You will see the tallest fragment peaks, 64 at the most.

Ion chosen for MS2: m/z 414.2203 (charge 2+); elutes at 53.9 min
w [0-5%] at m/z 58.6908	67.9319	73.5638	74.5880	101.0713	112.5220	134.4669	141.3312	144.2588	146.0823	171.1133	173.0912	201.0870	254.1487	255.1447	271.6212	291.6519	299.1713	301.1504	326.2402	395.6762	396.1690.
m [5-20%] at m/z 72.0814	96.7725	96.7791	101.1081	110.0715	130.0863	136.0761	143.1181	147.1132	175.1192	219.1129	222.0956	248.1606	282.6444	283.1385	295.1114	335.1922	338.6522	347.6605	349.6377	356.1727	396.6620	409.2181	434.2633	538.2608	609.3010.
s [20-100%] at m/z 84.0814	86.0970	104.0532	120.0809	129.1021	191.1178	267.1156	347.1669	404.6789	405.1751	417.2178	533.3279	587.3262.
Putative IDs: {"MYVVSTK": "firm, 99%"}
Molecular formula: C37H62N8O11S
Precursor mass error: +0.2 ppm
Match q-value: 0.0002
Protein: D-tagatose-1,6-bisphosphate aldolase subunit GatY (gatY, Q8X4R2)
Organism: Escherichia coli
Measured neutral mass: 826.426 Da
Residues the ladder does not order: M1-Y2
Explained peaks: {"immonium V": 72.0814, "immonium K-NH3": 84.0814, "immonium K": 101.1081, "immonium M": 104.0532, "y1-H2O+": 129.1021, "y1-NH3+": 130.0863, "immonium Y": 136.0761, "y1+": 147.1132, "y2+": 248.1606, "a2+": 267.1156, "b2+": 295.1114, "y3+": 335.1922, "y4+": 434.2633, "y5+": 533.3279}

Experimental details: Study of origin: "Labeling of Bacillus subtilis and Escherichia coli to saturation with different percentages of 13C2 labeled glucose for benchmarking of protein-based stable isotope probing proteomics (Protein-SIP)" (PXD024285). The study's record names Escherichia coli and Bacillus subtilis subsp. subtilis 6051-HGW. Benchmark for protein-based stable isotope probing: Escherichia coli and Bacillus subtilis pure cultures were grown to saturation labeling with glucose in which 0 to 10% was replaced by single-carbon labeled 13C2 glucose (eight levels, triplicate cultures). Proteomes were measured to test algorithms estimating 13C content of peptides. Conditions of this sample: strain: K12; material: cells; medium: M9 minimal medium with glucose; treatment: glucose-2-13C labeling; dose: 0% 13C2 glucose (natural abundance). Cleaved with trypsin. Instrument: Q Exactive Plus (fragmentation by HCD).